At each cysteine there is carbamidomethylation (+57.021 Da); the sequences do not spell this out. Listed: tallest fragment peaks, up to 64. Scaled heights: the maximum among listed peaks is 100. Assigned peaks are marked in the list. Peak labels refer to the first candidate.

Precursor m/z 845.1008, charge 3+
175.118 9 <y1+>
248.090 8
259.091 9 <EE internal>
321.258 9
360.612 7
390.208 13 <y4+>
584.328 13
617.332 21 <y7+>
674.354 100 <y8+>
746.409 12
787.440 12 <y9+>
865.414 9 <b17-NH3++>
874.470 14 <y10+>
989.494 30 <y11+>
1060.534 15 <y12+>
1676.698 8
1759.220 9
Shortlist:
1) GVGSAENFKIVEELADSLGGAVGASR, 0.90
PTMs: none
Chemical formula: C108H177N31O39
Monoisotopic mass: 2532.2820 Da
Mass error: -0.6 ppm
Share of listed intensity explained: 78%
Bond coverage: 8 of 25
Species: Mycolicibacterium smegmatis
Stretches of unproven order: G1-L14, G20-V22, G23-S25

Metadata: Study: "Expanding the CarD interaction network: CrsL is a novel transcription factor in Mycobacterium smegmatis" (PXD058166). Sample: Mycolicibacterium smegmatis. The sample: material: cells; genotype: ApeB-FLAG; treatment: anhydrotetracycline induction; dose: 10 ng/mL anhydrotetracycline; time: stationary phase (24 h); medium: Middlebrook 7H9 with 0.2% glycerol and 0.05% Tween 80; extract: anti-FLAG immunoprecipitation eluate. The proteins had been digested by trypsin. Instrument used: Orbitrap Fusion Lumos. Fragmentation used: HCD.